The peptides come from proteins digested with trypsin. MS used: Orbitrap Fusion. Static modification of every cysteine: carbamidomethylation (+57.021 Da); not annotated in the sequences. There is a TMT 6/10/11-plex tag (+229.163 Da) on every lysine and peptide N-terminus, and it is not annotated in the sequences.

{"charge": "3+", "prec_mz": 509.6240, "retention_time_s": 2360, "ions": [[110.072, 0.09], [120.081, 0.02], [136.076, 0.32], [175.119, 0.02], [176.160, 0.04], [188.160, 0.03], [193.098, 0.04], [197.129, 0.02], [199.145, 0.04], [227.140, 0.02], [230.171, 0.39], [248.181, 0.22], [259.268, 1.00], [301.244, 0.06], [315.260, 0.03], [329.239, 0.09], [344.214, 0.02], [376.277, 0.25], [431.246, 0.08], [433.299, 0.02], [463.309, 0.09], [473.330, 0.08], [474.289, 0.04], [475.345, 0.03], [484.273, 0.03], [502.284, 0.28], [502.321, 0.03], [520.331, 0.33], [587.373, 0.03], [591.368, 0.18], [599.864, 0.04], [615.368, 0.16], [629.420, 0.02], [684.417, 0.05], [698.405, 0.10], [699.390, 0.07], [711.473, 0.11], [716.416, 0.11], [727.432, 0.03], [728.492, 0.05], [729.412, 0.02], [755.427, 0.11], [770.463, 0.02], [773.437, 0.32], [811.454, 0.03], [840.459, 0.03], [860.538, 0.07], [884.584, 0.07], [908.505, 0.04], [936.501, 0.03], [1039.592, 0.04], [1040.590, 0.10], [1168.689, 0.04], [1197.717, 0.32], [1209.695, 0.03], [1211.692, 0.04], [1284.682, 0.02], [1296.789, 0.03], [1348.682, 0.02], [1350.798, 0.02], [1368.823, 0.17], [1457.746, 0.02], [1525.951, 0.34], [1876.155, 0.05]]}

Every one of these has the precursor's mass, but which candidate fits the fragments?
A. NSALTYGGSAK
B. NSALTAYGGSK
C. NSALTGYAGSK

NSALTGYAGSK, candidate C. b and y ions matched: 9 for A, 9 for B and 12 for C.

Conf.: very high, 99%
Identified fragments:
Y immonium	136.076
intact tag	230.171
b1	344.214
y1	376.277
b2	431.246
y2	463.309
a3	474.289
b3-H2O	484.273
b3	502.284
y3-H2O	502.321
y3	520.331
a4	587.373
y4	591.368
b4	615.368
b5-H2O	698.405
b5-NH3	699.390
b5	716.416
b6-H2O	755.427
b6	773.437
y6	811.454
a7	908.505
b7	936.501